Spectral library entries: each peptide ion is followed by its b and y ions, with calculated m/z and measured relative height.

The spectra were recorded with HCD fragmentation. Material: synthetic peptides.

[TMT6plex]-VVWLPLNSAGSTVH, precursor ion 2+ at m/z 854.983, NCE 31
156.077 100 <y1>
255.145 22 <y2>
329.239 18 <b1>
356.193 5 <y3>
428.307 21 <b2>
443.225 5 <y4>
500.246 8 <y5>
571.283 4 <y6>
614.386 34 <b3>
727.470 84 <b4>
772.358 4 <y8>
937.607 15 <b6>
982.495 21 <y10>
1051.650 9 <b7>
1138.682 8 <b8>
1209.719 7 <b9>
1266.741 4 <b10>
1353.773 4 <b11>
1454.820 7 <b12>
1553.889 6 <b13>

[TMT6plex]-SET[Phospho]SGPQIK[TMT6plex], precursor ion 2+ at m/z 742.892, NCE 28
317.202 14 <b1>
376.276 93 <y1>
446.245 38 <b2>
489.360 17 <y2>
627.259 25 <b3>
714.291 10 <b4>
714.471 38 <y4>
771.312 18 <b5>
771.493 40 <y5>
858.525 100 <y6>
996.424 6 <b7>
1039.539 5 <y7>
1109.508 16 <b8>

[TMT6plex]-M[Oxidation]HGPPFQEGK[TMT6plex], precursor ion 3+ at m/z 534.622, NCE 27
257.636 6 <b2^2>
286.147 48 <b3^2>
334.673 64 <b4^2>
345.703 12 <y4^2>
376.276 18 <y1>
377.206 6 <b1>
383.199 6 <b5^2>
433.297 82 <y2>
456.734 70 <b6^2>
467.763 9 <y6^2>
514.265 48 <b2>
516.290 79 <y7^2>
520.763 94 <b7^2>
544.801 52 <y8^2>
562.340 100 <y3>
571.286 64 <b3>
585.284 61 <b8^2>
613.330 3 <y9^2>
613.795 3 <b9^2>
668.339 6 <b4>
690.398 52 <y4>
837.467 15 <y5>
912.460 9 <b6>
934.520 27 <y6>

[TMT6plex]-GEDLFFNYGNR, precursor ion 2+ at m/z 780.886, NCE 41
175.119 31 <y1>
287.192 12 <b1>
289.162 4 <y2>
346.183 8 <y3>
416.234 13 <b2>
459.217 1 <y7^2>
509.247 10 <y4>
531.261 100 <b3>
623.290 7 <y5>
644.345 54 <b4>
770.358 7 <y6>
791.414 48 <b5>
917.426 8 <y7>
938.482 13 <b6>
1030.510 29 <y8>
1052.525 12 <b7>
1145.537 6 <y9>
1274.580 1 <y10>

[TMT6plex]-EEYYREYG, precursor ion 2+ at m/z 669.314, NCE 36
239.103 40 <y2>
359.213 39 <b1>
368.145 4 <y3>
485.745 85 <b5^2>
488.255 55 <b2>
524.246 9 <y4>
550.267 57 <b6^2>
631.798 24 <b7^2>
651.319 100 <b3>
687.310 12 <y5>
814.382 43 <b4>
850.373 41 <y6>
979.416 37 <y7>

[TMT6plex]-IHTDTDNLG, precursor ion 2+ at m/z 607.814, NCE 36
189.123 6 <y2>
343.254 19 <b1>
348.698 50 <b4^2>
399.221 14 <b5^2>
456.735 100 <b6^2>
480.313 34 <b2>
513.756 62 <b7^2>
570.298 6 <b8^2>
581.361 10 <b3>
696.388 20 <b4>
797.435 3 <b5>
912.462 18 <b6>
1026.505 17 <b7>

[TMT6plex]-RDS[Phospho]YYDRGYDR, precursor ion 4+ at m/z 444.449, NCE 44
175.119 100 <y1>
193.639 38 <b1^2>
227.108 3 <y3^2>
251.153 39 <b2^2>
290.146 23 <y2>
333.670 41 <y5^2>
386.271 5 <b1>
391.183 15 <y6^2>
453.209 13 <y3>
472.715 28 <y7^2>
501.298 7 <b2>
510.231 46 <y4>
554.246 8 <y8^2>

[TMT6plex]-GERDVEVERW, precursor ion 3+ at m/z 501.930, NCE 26
205.097 31 <y1>
286.671 17 <b3^2>
344.185 80 <b4^2>
361.198 34 <y2>
393.719 14 <b5^2>
416.234 19 <b2>
458.240 44 <b6^2>
490.241 21 <y3>
507.775 29 <b7^2>
544.778 15 <y8^2>
572.296 100 <b8^2>
589.309 55 <y4>
718.352 59 <y5>
817.420 56 <y6>
932.447 16 <y7>

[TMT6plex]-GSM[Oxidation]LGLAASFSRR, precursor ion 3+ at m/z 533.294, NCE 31
175.119 100 <y1>
397.717 20 <y7^2>
521.259 20 <b3>
652.353 20 <y5>
691.365 80 <b5>
712.382 40 <b12^2>
723.390 20 <y6>
794.427 20 <y7>
804.449 20 <b6>
907.511 20 <y8>